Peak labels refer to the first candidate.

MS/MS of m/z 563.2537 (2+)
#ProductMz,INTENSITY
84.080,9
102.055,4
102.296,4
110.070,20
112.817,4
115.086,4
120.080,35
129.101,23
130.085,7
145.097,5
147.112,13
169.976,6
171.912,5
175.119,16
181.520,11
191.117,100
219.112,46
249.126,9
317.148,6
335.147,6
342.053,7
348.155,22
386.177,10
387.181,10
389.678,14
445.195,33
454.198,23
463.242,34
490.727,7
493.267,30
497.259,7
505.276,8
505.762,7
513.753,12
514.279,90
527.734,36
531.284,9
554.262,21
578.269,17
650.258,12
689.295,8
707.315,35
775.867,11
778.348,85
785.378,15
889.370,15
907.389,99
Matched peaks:
- imm. K-17, 84.080
- imm. E, 102.055
- imm. F, 120.080
- y1-18, 129.101
- y1-17, 130.085
- y1, 147.112
- a2, 191.117
- b2, 219.112
- b3, 348.155
- y6^2+, 389.678
- y7-18^2+, 445.195
- y7^2+, 454.198
- y3, 463.242
- y8^2+, 527.734
- y4, 578.269
- y5-18, 689.295
- y5, 707.315
- y6, 778.348
- y7, 907.389
Best match: AFEAEDC(cam)RK 0.99
Molecular formula: C46H72N14O17S | Monoisotopic mass: 1124.4921 Da | Explained intensity: 64% | Cleavages seen: 7 of 8 | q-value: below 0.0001 | Source protein: NAD/NADP octopine/nopaline dehydrogenase, alpha-helical domain-containing protein (TGME49_290200, A0A125YGZ5) | Residues: 139-147 | Neutral mass: 1124.493 Da | Order not shown by the fragments: C7-R8

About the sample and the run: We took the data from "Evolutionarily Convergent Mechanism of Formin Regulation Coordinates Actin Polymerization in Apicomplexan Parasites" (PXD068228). Sample organism: Toxoplasma gondii ME49. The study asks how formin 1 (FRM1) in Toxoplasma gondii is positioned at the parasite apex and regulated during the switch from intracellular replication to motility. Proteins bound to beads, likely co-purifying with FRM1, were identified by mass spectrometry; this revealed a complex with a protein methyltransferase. The digesting enzyme was trypsin. The instrument was Orbitrap Eclipse.